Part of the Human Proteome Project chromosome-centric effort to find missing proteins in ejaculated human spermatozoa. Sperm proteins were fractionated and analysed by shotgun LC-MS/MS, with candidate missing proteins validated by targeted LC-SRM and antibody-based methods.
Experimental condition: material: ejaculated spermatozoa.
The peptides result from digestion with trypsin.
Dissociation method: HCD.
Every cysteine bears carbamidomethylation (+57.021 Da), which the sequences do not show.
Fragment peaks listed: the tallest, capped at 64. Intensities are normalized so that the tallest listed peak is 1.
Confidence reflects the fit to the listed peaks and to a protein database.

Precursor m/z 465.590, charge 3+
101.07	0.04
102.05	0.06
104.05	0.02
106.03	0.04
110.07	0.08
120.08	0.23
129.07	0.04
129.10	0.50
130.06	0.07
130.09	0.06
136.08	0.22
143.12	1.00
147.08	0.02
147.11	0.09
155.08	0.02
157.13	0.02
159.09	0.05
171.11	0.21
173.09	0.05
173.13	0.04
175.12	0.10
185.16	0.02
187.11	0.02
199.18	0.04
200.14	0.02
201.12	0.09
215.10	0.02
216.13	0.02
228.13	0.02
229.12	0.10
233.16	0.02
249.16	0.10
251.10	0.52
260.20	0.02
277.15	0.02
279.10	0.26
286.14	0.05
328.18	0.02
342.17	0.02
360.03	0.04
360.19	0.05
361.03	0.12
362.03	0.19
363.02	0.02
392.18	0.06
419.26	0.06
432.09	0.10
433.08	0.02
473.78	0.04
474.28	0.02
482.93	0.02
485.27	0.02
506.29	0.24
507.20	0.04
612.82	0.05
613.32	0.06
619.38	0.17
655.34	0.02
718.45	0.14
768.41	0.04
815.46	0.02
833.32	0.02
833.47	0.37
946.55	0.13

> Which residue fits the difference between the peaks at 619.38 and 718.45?
Observed 99.07, residue mass 99.07, matched to valine (V).

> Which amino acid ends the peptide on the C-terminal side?
Lysine, written K.

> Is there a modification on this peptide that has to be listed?
No, nothing to report.

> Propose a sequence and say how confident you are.
GLDYIDVLSGSKK
Confidence in the match: almost certain

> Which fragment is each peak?
143.12 a2+, 251.10 internal-DY-CO, 129.10 y1-H2O+, 833.47 y8+, 279.10 internal-DY, 506.29 y5+, 136.08 imm(Y), 171.11 b2+, 619.38 y6+, 718.45 y7+, 946.55 y9+, 229.12 internal-LD, 249.16 internal-YI-CO, 147.11 y1+, 201.12 internal-LS, 419.26 y4+, 392.18 internal-LDY, 130.09 y1-NH3+, 613.32 y11++ M+1, 612.82 y11++, 286.14 b3+, 473.78 y9++, 507.20 internal-DYID, 173.13 internal-LS-CO, 815.46 y8-H2O+, 187.11 internal-DV-CO, 216.13 internal-SK, 277.15 internal-YI, 328.18 internal-IDV, 215.10 internal-DV

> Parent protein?
Hydrocephalus-inducing protein homolog (HYDIN, Q4G0P3), residues 4780 to 4792.

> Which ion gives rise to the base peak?
Identity of m/z 143.12: a2+ - the first 2 residues (GL), charge 1+, minus CO.